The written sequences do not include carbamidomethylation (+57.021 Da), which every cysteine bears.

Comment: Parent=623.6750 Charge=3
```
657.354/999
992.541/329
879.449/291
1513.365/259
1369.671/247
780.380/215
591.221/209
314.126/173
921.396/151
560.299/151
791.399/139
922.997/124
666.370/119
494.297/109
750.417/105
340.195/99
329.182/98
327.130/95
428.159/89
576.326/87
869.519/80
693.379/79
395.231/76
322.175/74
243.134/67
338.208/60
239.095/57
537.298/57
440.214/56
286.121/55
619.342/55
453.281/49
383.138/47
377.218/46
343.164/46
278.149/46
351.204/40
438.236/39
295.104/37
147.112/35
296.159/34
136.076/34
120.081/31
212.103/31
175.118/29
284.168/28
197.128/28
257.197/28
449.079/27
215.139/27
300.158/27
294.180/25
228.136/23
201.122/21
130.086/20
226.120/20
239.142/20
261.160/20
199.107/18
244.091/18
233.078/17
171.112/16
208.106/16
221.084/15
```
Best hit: [-17.0265]-QILEAPNKLVNEVQYK
Est. probability: 0.99
Lower-ranked matches: none
Modified residues: cyclisation to pyroglutamate on the N-terminus; Calculated monoisotopic mass: 1868.0044 Da; Mass error: -0.6 ppm; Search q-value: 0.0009; From protein: Plastid lipid-associated protein/fibrillin conserved domain-containing protein (CHLRE_07g325736v5, A0A2K3DJF7); Order not shown by the fragments: Q1-L3, E4-A5, P6-K8, N11-E12, Q14-Y15
Assignments:
m/z 130.086: y1-NH3
m/z 136.076: imm. Y
m/z 147.112: y1
m/z 197.128: a2
m/z 212.103: internal PN
m/z 215.139: internal LE-CO
m/z 228.136: internal VQ
m/z 243.134: internal LE
m/z 244.091: internal NE
m/z 338.208: b3
m/z 340.195: internal PNK
m/z 438.236: y3
m/z 453.281: internal PNKL
m/z 537.298: y4
m/z 657.354: y11-H2O(2+)
m/z 666.370: y11(2+)
m/z 693.379: y12-NH3(2+)
m/z 780.380: y6
m/z 879.449: y7
m/z 992.541: y8

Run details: In terms of species, the sample is from Chlamydomonas reinhardtii. Conditions of this sample: material: cells, membrane-enriched pellet; treatment: UV-B; time: 16 h; medium: High Salt Medium. The digesting enzyme was trypsin. Acquisition instrument: Q Exactive HF.